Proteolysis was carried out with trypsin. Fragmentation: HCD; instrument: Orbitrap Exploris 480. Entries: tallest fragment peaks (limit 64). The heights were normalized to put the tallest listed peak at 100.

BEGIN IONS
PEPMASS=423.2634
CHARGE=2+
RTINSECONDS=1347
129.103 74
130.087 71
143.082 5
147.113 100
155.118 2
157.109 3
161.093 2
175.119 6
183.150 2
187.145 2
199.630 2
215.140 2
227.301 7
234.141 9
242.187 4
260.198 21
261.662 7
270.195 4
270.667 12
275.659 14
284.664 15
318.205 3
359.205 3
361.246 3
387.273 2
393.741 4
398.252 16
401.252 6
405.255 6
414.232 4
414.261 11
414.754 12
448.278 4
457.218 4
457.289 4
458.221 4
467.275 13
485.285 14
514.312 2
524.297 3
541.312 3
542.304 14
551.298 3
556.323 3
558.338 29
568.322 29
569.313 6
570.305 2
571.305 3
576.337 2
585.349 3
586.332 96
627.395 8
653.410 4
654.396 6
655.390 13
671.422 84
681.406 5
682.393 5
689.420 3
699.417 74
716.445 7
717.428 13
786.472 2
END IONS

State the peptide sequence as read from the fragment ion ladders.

Precursor neutral mass is 844.512 Da (m/z 423.2634, charge state 2+).

y-ion ladder, read starting at the C-terminus, from H2O plus a proton (19.018):
y1 147.113: +128.095 = K
y2 260.198: +113.085 = L/I
y3 361.246: +101.048 = T
y4 448.278: +87.032 = S
y5 576.337: +128.059 = Q
y6 689.420: +113.083 = L/I
Mass difference, last y ion to MH+: 156.10 = R

b ions: N-terminus first, starting mass one proton (1.007):
b2 270.195: +269.188 = a gap that fits L/I + R (order open)
b3 398.252: +128.057 = Q
b4 485.285: +87.033 = S
b5 586.332: +101.047 = T
b6 699.417: +113.085 = L/I
Final b -> MH+ less water: 128.09 = K

The matched peptide is RLQSTLK, calculated mass 844.513 Da. Note that the steps do not separate L from I.

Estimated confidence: 99%
Assignments:
147.113 y1
260.198 y2
361.246 y3
448.278 y4
576.337 y5
689.420 y6
270.195 b2
398.252 b3
485.285 b4
586.332 b5
699.417 b6
129.103 y1-H2O
130.087 y1-NH3
242.187 y2-H2O
467.275 b4-H2O
234.141 b4-H2O^2
568.322 b5-H2O
284.664 b5-H2O^2
681.406 b6-H2O
682.393 b6-NH3
457.289 a4
558.338 a5
671.422 a6
414.261 p-H2O^2
414.754 p-NH3^2
187.145 internal TL-CO
215.140 internal TL